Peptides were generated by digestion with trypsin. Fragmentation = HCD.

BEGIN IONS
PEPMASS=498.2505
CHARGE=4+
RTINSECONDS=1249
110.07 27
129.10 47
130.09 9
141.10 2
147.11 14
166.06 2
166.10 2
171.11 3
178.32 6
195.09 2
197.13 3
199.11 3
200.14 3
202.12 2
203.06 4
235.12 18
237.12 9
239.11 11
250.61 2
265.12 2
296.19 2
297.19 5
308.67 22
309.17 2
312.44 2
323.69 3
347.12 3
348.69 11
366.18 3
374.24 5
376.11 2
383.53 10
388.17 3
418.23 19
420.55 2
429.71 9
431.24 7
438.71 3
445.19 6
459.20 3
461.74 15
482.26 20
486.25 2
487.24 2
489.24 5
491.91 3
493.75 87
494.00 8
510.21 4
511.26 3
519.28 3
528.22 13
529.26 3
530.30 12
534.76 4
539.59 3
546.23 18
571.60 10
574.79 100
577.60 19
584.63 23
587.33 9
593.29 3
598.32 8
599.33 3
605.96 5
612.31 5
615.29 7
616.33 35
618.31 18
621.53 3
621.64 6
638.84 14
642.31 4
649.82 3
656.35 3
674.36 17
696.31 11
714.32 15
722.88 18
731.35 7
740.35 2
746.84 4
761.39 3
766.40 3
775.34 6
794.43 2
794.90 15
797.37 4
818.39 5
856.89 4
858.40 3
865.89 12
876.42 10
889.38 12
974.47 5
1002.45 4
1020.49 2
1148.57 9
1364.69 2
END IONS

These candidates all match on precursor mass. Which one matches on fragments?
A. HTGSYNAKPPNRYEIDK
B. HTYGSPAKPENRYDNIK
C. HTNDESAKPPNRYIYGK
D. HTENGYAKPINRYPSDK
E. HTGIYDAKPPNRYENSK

The answer is B. b and y ions matched to peaks: 8 for A, 24 for B, 5 for C, 5 for D and 5 for E.

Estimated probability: 99%
Annotation:
110.07 → imm. H
129.10 → y1-H2O
130.09 → y1-NH3
147.11 → y1
200.14 → internal AK
237.12 → internal TY-CO
239.11 → b2
265.12 → internal TY
297.19 → internal PAK
374.24 → y3
383.53 → y9 3+
459.20 → b4
461.74 → y7 2+
482.26 → y12 3+
493.75 → precursor-H2O 4+
494.00 → precursor-NH3 4+
511.26 → y13 3+
528.22 → b5-H2O
534.76 → b10 2+
539.59 → b14 3+
546.23 → b5
574.79 → y9 2+
577.60 → b15 3+
584.63 → y15 3+
615.29 → b16 3+
618.31 → y16 3+
638.84 → y10 2+
674.36 → y11 2+
696.31 → b7-H2O
714.32 → b7
722.88 → y12 2+
766.40 → y13 2+
775.34 → internal PENRYD
794.90 → y14 2+
856.89 → b15-H2O 2+
865.89 → b15 2+
1148.57 → y9